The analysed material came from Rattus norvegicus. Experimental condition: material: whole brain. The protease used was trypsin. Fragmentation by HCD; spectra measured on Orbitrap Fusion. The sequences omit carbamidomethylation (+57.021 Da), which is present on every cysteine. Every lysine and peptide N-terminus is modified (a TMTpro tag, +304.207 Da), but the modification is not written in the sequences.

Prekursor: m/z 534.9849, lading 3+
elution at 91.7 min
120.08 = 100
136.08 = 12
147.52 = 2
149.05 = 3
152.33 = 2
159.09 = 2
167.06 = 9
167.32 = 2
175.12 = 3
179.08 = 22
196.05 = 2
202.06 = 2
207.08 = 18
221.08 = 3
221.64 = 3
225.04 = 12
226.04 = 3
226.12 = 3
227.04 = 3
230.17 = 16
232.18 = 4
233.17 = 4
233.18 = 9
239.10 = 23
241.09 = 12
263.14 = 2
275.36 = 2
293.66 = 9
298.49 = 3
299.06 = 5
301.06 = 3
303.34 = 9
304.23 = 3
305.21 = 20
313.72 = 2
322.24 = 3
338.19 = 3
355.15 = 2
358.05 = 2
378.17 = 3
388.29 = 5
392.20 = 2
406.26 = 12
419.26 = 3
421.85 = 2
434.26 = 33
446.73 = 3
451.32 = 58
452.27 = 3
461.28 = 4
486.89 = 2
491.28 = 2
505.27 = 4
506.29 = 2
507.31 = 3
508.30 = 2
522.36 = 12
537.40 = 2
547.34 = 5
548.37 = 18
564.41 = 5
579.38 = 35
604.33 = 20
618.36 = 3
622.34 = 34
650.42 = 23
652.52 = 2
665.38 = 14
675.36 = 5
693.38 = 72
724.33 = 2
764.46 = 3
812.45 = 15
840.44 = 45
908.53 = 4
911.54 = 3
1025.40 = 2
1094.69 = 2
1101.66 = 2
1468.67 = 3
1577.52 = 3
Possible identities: {"ETSAFIAGAK": 0.99}
Elemental formula: C60[13C]14H121N13[15N]4O21; Precursor mass error: +3.4 ppm; Explained intensity: 61%; Bonds covered: 8 of 9; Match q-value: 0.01; Taxon: Rattus norvegicus; Neutral mass: 1601.933 Da; Stretches of unproven order: T2-S3
Ions assigned: imm. F at 120.08, cleaved tag at 305.21, a1 at 406.26, b1 at 434.26, y1 at 451.32, a2 at 507.31, y2 at 522.36, y3 at 579.38, b3-H2O at 604.33, b3 at 622.34, y4 at 650.42, a4 at 665.38, b4-H2O at 675.36, b4 at 693.38, a5 at 812.45, b5 at 840.44